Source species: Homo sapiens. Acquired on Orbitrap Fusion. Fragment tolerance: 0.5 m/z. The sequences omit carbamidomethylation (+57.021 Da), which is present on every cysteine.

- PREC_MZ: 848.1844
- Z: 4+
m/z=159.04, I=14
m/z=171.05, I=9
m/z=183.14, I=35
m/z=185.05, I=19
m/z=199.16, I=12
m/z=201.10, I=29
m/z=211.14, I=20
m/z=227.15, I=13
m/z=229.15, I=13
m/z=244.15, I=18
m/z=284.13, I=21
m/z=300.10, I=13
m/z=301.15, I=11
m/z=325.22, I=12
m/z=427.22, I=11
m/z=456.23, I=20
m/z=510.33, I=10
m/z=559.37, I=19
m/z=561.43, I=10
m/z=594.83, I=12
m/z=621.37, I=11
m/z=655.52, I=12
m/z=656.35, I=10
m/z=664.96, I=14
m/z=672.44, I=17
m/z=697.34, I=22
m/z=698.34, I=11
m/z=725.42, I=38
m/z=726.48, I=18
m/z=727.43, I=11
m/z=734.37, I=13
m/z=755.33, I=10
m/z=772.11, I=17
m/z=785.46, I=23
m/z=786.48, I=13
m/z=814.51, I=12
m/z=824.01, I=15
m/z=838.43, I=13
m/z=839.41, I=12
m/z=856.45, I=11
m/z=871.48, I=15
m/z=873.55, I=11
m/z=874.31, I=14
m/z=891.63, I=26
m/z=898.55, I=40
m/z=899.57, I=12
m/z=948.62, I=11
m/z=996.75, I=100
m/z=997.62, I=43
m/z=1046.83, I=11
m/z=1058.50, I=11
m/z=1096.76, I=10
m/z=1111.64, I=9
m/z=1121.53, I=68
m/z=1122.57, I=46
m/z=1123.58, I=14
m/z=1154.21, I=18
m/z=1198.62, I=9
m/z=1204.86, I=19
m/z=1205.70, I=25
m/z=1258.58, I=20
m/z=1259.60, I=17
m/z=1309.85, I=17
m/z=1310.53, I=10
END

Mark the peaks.
185.05 (y1 +R[Label:13C(6)15N(4)]), 725.42 (y6), 838.43 (y7 +L), 1121.53 (y9 +PW), 561.43 (y9++), 1258.58 (y10 +H), 891.63 (y14++), 594.83 (y14+++), 996.75 (y16++ +PI), 664.96 (y16+++), 1096.76 (y18++ +TV), 1154.21 (y19++ +D), 1204.86 (y20++ +T), 1309.85 (y22++ +PL), 229.15 (b2 +EV), 772.11 (b6), 201.10 (a2), 873.55 (b15++ or y22+++), 159.04 (Imm-W), 726.48 (y6 M+1), 1122.57 (y9 M+1), 1259.60 (y10 M+1)

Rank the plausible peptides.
{"EVENWNPLTDTVPIHSWIHPWLPLMQAR[Label:13C(6)15N(4)]": "99%"}

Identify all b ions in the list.
b2 and b6.